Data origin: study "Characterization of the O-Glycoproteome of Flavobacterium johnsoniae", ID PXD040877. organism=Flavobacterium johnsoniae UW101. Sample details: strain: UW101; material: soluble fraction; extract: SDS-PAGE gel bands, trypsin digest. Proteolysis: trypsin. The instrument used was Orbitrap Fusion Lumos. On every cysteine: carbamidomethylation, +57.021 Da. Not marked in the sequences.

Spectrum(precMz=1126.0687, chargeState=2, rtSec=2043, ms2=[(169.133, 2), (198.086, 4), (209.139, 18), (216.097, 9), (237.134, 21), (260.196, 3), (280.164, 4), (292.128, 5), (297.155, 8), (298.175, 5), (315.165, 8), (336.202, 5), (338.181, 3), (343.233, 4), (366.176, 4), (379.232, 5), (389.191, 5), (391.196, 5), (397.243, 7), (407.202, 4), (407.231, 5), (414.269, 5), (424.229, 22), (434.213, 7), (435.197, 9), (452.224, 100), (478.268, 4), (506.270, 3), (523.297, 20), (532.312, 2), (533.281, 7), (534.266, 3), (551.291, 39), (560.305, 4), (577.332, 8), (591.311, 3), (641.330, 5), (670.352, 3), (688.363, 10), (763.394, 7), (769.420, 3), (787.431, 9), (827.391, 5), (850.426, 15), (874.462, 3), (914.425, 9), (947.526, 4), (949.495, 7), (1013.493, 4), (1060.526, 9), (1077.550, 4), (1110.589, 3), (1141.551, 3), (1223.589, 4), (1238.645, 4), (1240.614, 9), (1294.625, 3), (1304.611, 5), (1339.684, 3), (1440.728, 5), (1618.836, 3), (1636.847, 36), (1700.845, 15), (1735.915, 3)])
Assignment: NTVHVPVTVYQVSGEYAM(ox)IK [0.99]
Chemical formula: C101H159N25O31S; Calculated monoisotopic mass: 2250.1355 Da; Mass error: -5.6 ppm; Bonds covered: 13 of 19; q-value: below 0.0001; Taxon: Flavobacterium johnsoniae; Order not fixed by the main ion series: N1-T2, P6-V9, G14-E15, I19-K20
Marked peaks:
452.224	b(4)
551.291	b(5)
1636.847	y(15)-64
424.229	a(4)
237.134	internal VH
523.297	a(5)
209.139	internal VH-28
850.426	y(8)-64
1700.845	y(15)
688.363	internal PVTVYQ
1060.526	y(19)-17^2
914.425	y(8)
1240.614	y(11)-64
435.197	b(4)-17
216.097	b(2)
577.332	y(5)-64
297.155	b(3)-18
315.165	b(3)
949.495	y(9)-64
434.213	b(4)-18
533.281	b(5)-18
763.394	y(7)-64
397.243	internal VPVT
336.202	internal VHV
298.175	internal PVT
292.128	internal YQ
407.231	y(3)
641.330	y(5)
827.391	y(7)
1440.728	y(13)-64
414.269	y(4)-64
391.196	internal VYQ
1304.611	y(11)
478.268	y(4)
1013.493	y(9)
560.305	internal PVTVY
280.164	internal PVT-18
947.526	b(9)
343.233	y(3)-64
1077.550	y(10)-64
1238.645	b(11)
198.086	b(2)-18
534.266	b(5)-17
260.196	y(2)
1735.915	y(16)-64
1141.551	y(10)
1339.684	y(12)-64
338.181	internal TVH
1110.589	b(10)